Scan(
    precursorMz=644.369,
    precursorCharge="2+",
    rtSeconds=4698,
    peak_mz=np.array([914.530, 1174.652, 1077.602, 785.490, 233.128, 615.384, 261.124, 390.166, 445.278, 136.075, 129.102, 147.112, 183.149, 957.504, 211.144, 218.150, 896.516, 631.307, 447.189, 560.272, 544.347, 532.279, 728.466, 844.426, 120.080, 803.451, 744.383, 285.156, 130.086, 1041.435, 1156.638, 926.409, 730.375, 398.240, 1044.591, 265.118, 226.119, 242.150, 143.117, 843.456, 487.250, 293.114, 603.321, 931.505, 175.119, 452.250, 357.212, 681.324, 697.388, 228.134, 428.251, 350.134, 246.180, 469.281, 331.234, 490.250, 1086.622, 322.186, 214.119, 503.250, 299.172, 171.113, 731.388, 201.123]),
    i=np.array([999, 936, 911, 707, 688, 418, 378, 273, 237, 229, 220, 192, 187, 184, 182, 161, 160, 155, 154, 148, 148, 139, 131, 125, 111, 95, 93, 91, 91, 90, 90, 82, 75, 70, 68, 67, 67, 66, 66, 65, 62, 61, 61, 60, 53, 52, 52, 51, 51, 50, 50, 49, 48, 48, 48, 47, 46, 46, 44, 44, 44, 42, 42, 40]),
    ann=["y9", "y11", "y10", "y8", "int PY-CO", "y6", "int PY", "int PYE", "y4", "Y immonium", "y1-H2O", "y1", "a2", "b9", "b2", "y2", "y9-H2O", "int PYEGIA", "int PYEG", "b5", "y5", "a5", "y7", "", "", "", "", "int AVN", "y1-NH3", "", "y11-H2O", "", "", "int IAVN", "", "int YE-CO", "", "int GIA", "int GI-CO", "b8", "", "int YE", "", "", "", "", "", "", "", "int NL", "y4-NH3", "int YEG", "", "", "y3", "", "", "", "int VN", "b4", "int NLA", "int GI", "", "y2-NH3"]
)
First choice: IPYEGIAVNLAK, 99%
Formula: C60H98N14O17; Bonds covered: 11 of 11; Protein match: Glutathione S-transferase theta class 1 (g.31393, A0A1B6F1V4); Location: 27-38

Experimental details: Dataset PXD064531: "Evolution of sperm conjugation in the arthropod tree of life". Proteolysis was carried out with trypsin. Data acquired on Orbitrap Fusion Lumos.